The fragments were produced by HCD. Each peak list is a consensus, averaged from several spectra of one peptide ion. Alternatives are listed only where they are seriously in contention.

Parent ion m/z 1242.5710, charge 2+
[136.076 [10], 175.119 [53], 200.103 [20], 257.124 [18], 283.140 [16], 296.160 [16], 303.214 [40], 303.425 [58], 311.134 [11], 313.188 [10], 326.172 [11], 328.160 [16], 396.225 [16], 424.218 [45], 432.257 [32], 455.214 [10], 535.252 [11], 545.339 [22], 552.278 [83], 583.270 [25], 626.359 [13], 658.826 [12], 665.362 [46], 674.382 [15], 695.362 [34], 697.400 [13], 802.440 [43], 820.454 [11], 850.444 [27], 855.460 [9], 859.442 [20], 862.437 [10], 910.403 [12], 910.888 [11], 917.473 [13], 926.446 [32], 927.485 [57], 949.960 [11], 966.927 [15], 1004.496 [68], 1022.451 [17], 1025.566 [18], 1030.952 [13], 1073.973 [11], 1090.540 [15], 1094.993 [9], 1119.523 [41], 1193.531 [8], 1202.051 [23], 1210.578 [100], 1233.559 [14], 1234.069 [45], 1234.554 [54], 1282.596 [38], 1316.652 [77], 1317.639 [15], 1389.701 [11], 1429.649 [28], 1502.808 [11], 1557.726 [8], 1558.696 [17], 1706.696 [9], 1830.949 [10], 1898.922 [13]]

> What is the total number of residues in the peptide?
It contains 20 residues.

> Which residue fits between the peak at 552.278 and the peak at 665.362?
The gap comes to 113.084. The residue that fits is leucine or isoleucine (L/I), residue mass 113.084.

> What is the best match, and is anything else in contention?
Q(-17.03)LAQQLNM(+15.99)EFYDSDQEIEKR, firm

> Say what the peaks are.
175.119: y1 | 303.214: y2 | 432.257: y3 | 545.339: y4 | 674.382: y5 | 802.440: y6 | 917.473: y7 | 1004.496: y8 | 1119.523: y9 | 1282.596: y10 | 1429.649: y11 | 1558.696: y12 | 910.403: y14^2+ | 966.927: y15^2+ | 1030.952: y16^2+ | 1094.993: y17^2+ | 296.160: b3 | 424.218: b4 | 552.278: b5 | 665.362: b6 | 926.446: b8 | 1022.451: y16-17^2+ | 535.252: b5-17 | 862.437: b8-64 | 396.225: a4 | 1210.578: prec-64^2+ | 1233.559: prec-18^2+ | 1234.069: prec-17^2+ | 200.103: int AQ | 257.124: int QQ | 283.140: int FY-28 | 311.134: int FY | 313.188: int LAQ | 328.160: int AQQ | 136.076: immonium Y | 1234.554: prec-17^2+ isotope

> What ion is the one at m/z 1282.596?
The annotation at m/z 1282.596 is y10, which stands for the last 10 residues (YDSDQEIEKR), charge 1+.

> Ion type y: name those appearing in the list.
y1, y2, y3, y4, y5, y6, y7, y8, y9, y10, y11, y12, y14, y15, y16 and y17.

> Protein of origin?
Shikimate kinase 1 (aroK, P0A6D7), residues 23 to 42.

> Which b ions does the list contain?
b3, b4, b5, b6 and b8.